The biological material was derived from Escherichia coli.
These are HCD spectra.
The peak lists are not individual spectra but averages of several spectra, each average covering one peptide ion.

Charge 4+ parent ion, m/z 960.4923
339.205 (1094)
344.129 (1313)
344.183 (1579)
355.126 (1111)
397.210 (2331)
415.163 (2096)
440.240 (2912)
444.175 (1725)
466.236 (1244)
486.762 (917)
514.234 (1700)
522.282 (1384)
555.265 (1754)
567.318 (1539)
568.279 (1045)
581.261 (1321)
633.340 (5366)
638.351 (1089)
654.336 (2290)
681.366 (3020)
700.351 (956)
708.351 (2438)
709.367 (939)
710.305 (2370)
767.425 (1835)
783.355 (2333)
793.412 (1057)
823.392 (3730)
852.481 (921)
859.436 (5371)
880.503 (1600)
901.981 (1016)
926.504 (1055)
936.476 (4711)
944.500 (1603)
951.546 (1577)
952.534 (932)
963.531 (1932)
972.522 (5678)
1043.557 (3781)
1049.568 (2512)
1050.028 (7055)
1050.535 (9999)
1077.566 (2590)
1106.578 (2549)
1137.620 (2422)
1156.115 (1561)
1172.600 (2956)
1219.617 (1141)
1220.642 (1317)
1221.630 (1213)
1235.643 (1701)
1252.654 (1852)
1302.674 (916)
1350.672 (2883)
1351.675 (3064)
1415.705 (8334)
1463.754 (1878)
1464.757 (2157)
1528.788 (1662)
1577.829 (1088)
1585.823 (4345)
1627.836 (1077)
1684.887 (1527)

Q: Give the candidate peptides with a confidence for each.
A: RFESLPEIAEQDIVLPDMAVGIYDWALIVDHQR [99%]

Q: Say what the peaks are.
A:
1050.535  y18++ isotope
1415.705  b12
1050.028  y18++
972.522  b8
859.436  b7
633.340  b5
1585.823  y13
1043.557  b9
1351.675  b24++
1172.600  b10
440.240  y3
1106.578  y19++
708.351  b12++
1137.620  y9
654.336  y5
415.163  internal PDMA
1252.654  y10
767.425  y6
555.265  y4
444.175  internal AEQD
1235.643  y10-NH3
514.234  internal PDMAV
1528.788  b13
880.503  y7
951.546  y8
1684.887  y14
522.282  b9++
344.129  internal PDM
1627.836  b14
793.412  y13++
700.351  y18+++
952.534  y8 isotope
486.762  b8++

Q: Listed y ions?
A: y3, y4, y5, y6, y7, y8, y9, y10, y13, y14, y18 and y19.

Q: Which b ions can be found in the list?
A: b5, b7, b8, b9, b10, b12, b13, b14 and b24.

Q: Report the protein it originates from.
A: Aminodeoxychorismate synthase component 1 (pabB, P05041), residues 117 to 149.